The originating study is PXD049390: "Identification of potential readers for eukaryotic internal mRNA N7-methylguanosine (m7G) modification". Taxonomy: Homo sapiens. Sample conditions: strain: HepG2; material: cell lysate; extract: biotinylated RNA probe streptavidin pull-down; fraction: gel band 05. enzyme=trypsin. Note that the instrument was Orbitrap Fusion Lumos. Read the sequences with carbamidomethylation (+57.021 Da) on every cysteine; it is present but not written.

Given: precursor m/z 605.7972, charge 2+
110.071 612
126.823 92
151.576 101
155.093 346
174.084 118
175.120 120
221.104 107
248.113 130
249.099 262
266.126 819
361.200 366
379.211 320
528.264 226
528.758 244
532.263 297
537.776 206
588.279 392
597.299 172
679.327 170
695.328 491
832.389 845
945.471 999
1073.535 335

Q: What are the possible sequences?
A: HQIHYHYGR
Est. probability: 99%

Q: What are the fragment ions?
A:
110.07	Imm-H
175.12	y1+
248.11	b2-H2O+
249.10	b2-NH3+
266.13	b2+
361.20	b3-H2O+
379.21	b3+
528.76	y8-NH3++
532.26	y4+
679.33	b5+
695.33	y5+
832.39	y6+
945.47	y7+
1073.54	y8+

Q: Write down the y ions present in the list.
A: y1, y4, y5, y6, y7 and y8.

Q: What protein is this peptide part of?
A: Interferon-induced protein with tetratricopeptide repeats 5 (IFIT5, Q13325), residues 376 to 384.